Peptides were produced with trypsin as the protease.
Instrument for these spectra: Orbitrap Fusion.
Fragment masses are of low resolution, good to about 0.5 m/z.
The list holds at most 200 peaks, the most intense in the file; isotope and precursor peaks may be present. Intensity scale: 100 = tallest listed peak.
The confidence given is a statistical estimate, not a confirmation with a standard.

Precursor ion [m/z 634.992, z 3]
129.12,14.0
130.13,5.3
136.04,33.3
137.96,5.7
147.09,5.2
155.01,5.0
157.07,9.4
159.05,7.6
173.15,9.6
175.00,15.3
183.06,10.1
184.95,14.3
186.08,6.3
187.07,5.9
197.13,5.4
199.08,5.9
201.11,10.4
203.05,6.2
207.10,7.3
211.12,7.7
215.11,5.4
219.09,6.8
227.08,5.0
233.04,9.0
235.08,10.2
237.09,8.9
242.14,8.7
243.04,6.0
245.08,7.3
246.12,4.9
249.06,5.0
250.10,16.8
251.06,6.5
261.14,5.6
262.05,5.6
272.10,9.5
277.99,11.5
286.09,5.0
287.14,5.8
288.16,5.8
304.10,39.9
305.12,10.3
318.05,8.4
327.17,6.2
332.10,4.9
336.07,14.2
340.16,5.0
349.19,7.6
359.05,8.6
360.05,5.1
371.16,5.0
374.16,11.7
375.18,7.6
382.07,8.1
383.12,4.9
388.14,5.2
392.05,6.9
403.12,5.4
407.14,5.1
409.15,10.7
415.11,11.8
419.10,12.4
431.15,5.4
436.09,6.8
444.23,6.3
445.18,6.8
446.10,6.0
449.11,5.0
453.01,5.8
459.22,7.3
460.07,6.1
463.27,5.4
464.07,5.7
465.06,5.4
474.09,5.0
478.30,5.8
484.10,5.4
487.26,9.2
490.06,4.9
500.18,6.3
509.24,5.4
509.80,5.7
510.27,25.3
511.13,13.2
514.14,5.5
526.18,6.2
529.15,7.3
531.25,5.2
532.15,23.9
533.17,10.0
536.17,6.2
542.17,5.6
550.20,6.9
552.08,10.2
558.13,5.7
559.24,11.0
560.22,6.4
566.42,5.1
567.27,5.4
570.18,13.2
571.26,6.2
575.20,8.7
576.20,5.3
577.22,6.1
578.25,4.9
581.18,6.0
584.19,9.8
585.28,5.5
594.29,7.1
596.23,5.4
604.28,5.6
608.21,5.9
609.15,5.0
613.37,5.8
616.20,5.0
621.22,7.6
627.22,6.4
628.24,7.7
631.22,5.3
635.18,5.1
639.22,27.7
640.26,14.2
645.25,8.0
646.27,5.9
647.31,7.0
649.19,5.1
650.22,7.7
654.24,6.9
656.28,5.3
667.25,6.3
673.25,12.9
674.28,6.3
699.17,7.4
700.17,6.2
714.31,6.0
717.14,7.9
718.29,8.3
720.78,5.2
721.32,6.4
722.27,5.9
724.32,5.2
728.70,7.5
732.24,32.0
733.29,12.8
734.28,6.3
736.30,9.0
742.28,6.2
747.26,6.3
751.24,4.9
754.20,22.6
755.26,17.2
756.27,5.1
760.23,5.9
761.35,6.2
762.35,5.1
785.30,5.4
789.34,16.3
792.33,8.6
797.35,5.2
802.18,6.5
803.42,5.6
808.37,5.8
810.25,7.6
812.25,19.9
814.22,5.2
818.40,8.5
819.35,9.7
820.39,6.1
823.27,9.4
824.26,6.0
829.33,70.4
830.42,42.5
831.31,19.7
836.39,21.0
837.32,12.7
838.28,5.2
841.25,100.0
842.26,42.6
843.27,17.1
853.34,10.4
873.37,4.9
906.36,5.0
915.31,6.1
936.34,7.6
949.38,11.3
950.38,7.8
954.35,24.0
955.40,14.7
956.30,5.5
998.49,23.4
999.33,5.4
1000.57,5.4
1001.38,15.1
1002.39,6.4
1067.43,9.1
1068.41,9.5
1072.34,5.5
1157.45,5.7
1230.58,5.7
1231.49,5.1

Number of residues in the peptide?
The peptide has 16 residues.

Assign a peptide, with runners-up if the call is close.
* NYGKPIYLISDETFSR (0.99)

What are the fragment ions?
136.04	imm Y
157.07	y1-H2O
175.00	y1
250.10	a2
262.05	y2
277.99	b2
318.05	b3-NH3
409.15	y3
510.27	y4
575.20	b10^2
639.22	y5
640.26	y5 13C
673.25	b6
674.28	b6 13C
754.20	y6
819.35	b7-NH3
820.39	b7-NH3 13C
823.27	y7-H2O
836.39	b7
837.32	b7 13C
841.25	y7
842.26	y7 13C
949.38	b8
950.38	b8 13C
954.35	y8
955.40	y8 13C
1067.43	y9
1230.58	y10
1231.49	y10 13C

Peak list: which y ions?
y1, y2, y3, y4, y5, y6, y7, y8, y9 and y10.